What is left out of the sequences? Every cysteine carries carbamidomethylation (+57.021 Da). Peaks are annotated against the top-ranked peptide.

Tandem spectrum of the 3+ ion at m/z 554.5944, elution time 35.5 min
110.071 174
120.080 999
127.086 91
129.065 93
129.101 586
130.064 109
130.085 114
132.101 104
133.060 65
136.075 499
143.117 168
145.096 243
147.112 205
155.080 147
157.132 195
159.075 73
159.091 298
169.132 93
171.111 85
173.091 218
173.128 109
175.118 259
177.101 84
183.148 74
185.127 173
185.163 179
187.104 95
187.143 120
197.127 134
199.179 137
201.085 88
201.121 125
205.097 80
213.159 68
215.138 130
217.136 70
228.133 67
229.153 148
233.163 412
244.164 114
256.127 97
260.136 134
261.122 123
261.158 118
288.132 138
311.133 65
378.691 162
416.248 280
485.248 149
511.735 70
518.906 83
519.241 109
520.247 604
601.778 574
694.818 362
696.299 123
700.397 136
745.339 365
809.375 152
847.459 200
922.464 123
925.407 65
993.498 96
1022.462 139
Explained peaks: y1 +R (175.118), y3 +YF (485.248), y5++ +RD (378.691), y8++ +PAD (520.247), y9++ +Y (601.778), y10++ +W (694.818), y11++ +T (745.339), b2 +AT (173.091), y7-NH3 (925.407), y8-NH3 (1022.462), y8-NH3++ (511.735), b2-H2O (155.080), b3-H2O (256.127), a2 (145.096), internal TW-CO (260.136), internal YP (261.122), internal TW (288.132), F immonium (120.080), Y immonium (136.075), W immonium (159.091)
Best candidate: ATTWYPADRDYFR (0.99)
PTMs: none; Monoisotopic mass: 1660.7634 Da; Error: -1.2 ppm; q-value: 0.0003; Residues the ladder does not order: A1-T2, P6-D8, R9-D10, Y11-F12

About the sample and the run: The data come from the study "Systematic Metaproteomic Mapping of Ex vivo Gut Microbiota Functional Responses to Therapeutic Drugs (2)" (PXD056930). Sample conditions: organism: human gut metagenome; material: feces (ex vivo cultured gut microbiota). Protease for the digest: trypsin. These are HCD spectra acquired on Orbitrap Exploris 480.